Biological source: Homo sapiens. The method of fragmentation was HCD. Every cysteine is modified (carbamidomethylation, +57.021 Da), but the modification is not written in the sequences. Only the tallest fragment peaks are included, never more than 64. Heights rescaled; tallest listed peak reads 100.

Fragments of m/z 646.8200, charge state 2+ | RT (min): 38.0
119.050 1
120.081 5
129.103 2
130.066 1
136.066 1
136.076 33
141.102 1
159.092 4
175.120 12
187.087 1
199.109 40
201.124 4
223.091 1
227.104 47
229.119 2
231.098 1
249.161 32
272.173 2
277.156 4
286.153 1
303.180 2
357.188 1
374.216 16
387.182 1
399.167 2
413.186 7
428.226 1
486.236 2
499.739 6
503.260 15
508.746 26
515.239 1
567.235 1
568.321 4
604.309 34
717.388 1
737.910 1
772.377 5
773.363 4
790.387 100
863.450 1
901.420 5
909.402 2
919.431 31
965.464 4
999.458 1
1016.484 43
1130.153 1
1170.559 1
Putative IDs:
- LYPEWTEAQR: 0.99
PTMs: none | Theoretical neutral mass: 1291.6197 Da | Error: +4.4 ppm | Cleavages seen: 7 of 9 | From protein: Melanocyte protein PMEL (PMEL, P40967) | Location: 48-57 | Protein's organism: Homo sapiens | Neutral mass: 1291.625 Da | Order not shown by the fragments: L1-Y2, P3-E4
Assigned peaks: 136.076 = imm. Y | 159.092 = imm. W | 175.120 = y1 | 199.109 = int. PE-CO | 227.104 = int. PE | 231.098 = int. TE | 249.161 = a2 | 277.156 = b2 | 286.153 = y2-NH3 | 303.180 = y2 | 357.188 = y3-NH3 | 374.216 = y3 | 387.182 = y6-NH3²⁺ | 413.186 = int. PEW | 486.236 = y4-NH3 | 499.739 = y8-H2O²⁺ | 503.260 = b4 | 508.746 = y8²⁺ | 604.309 = y5 | 772.377 = b6-H2O | 773.363 = y6-NH3 | 790.387 = b6 | 901.420 = b7-H2O | 919.431 = b7 | 999.458 = y8-NH3 | 1016.484 = y8